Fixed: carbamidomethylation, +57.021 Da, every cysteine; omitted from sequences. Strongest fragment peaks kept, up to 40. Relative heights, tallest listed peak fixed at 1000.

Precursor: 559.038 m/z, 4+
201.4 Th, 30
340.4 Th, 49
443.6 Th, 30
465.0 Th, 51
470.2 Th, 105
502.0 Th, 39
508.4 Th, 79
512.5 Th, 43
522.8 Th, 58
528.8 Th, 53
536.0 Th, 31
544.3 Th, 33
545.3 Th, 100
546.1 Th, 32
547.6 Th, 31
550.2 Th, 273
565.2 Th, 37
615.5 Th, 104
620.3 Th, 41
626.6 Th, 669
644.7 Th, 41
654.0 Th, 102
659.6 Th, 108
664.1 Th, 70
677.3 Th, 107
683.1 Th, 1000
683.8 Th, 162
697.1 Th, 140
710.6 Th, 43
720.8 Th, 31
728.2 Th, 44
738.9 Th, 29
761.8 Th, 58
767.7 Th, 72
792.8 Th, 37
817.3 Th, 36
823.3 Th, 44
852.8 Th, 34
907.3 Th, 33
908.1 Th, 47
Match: QEVPEEEYTIELGKADVKR, 99%
PTMs: none
Elemental formula: C97H157N25O35
Theoretical neutral mass: 2232.1274 Da
Share of listed intensity explained: 27%
Backbone bonds with an ion: 5 of 18
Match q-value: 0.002
From protein: Pyruvate dehydrogenase E1 component subunit beta (pdhB, P21882)
Residues: 182-200
Taxon: Bacillus subtilis
Neutral mass: 2232.123 Da
Peaks accounted for:
  508.4 y9^2
  615.5 y11^2
  626.6 y16^3
  659.6 y17^3
  697.1 y12^2

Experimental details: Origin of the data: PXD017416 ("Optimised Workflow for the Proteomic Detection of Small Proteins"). The sample derives from Bacillus subtilis subsp. subtilis str. 168. Conditions of this sample: strain: 168 trp+; material: cells (intracellular proteins); extract: Arg-C digest; method: LTQ Orbitrap Elite, CID. MS/MS fragmentation: CID. The fragment scans are low resolution (about ±0.5 m/z).